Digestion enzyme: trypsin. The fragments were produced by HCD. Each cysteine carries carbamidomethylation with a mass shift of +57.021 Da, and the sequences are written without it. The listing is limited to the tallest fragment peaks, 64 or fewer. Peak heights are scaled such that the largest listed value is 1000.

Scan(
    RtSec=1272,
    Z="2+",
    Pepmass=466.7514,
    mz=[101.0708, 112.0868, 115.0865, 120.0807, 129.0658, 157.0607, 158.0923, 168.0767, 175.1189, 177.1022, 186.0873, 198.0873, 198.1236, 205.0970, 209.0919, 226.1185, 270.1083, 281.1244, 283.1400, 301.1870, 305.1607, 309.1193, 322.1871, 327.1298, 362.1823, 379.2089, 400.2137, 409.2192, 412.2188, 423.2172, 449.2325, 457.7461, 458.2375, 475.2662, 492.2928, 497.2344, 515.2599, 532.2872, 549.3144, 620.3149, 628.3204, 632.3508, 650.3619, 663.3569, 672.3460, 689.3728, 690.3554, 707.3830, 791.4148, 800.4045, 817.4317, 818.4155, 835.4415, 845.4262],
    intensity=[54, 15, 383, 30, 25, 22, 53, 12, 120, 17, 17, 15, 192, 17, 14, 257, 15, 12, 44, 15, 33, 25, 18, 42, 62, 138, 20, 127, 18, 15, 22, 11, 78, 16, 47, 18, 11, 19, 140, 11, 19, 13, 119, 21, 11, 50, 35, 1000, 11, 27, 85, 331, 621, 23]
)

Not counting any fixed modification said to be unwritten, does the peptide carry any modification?
No, there is none to report.

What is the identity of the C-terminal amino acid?
Arginine, symbol R.

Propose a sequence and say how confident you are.
PQGTGLGFR (99%)

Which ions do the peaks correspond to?
707.3830 y7+, 835.4415 y8+, 818.4155 y8-NH3+, 226.1185 b2+, 198.1236 a2+, 549.3144 y5+, 379.2089 y3+, 409.2192 y8-H2O++, 175.1189 y1+, 650.3619 y6+, 817.4317 y8-H2O+, 458.2375 prec-NH3++, 362.1823 y3-NH3+, 101.0708 imm. Q, 158.0923 y1-NH3+, 689.3728 y7-H2O+, 492.2928 y4+, 283.1400 b3+, 690.3554 y7-NH3+, 305.1607 y2-NH3+, 120.0807 imm. F, 532.2872 y5-NH3+, 322.1871 y2+, 186.0873 internal-QG, 177.1022 internal-GF-CO, 205.0970 internal-GF, 475.2662 y4-NH3+, 112.0868 imm. R-NH3, 209.0919 b2-NH3+, 632.3508 y6-H2O+, 457.7461 prec-H2O++

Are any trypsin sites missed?
Missed cleavages: none.

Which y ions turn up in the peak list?
y1, y2, y3, y4, y5, y6, y7 and y8.